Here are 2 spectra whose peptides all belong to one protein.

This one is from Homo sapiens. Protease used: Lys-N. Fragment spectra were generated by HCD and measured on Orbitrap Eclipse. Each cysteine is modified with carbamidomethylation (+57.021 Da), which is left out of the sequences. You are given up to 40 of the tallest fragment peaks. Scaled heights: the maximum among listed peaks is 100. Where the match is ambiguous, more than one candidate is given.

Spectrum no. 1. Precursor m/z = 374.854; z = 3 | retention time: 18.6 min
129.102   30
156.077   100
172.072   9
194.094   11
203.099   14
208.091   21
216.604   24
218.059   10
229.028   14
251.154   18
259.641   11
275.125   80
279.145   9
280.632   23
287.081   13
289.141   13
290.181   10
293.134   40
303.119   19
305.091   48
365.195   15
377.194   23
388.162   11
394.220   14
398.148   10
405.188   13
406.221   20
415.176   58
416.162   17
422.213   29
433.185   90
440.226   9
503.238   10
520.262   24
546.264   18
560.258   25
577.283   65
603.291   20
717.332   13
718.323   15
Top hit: KCGSLGNIHH (confidence 99%)
Fragment ions: y1 = 156.08 | b4 = 433.19 | y2-H2O = 275.13 | y5 = 577.28 | b4-H2O = 415.18 | internal CGS = 305.09 | y2 = 293.13 | internal GNIH = 422.21 | y5-NH3 = 560.26 | y4 = 520.26 | y5-NH3^2 = 280.63 | b4-H2O^2 = 208.09 | b6 = 603.29 | y3 = 406.22 | b5 = 546.26 | b4-NH3 = 416.16 | internal NIH = 365.20 | internal CGS-H2O = 287.08 | b7 = 717.33 | a4 = 405.19 | internal CG = 218.06 | y4-NH3 = 503.24 | internal GN = 172.07

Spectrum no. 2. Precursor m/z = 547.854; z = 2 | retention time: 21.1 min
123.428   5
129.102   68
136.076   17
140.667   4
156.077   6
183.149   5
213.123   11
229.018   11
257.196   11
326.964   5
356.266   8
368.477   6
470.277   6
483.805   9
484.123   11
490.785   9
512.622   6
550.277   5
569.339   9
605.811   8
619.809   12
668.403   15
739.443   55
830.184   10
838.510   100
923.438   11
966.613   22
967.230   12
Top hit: KKVAVVRTPP (confidence 99%)
Fragment ions: y8 = 838.51 | y7 = 739.44 | y9 = 966.61 | y6 = 668.40 | y2 = 213.12 | b2 = 257.20 | y9^2 = 483.81 | y5 = 569.34 | b3 = 356.27 | y4 = 470.28

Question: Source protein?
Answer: Microtubule-associated protein tau (MAPT, P10636).

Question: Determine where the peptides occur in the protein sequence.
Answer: KKVAVVRTPP (541-550), KCGSLGNIHH (638-647).

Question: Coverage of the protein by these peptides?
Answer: The coverage comes to 20 of 758 residues, or 3%.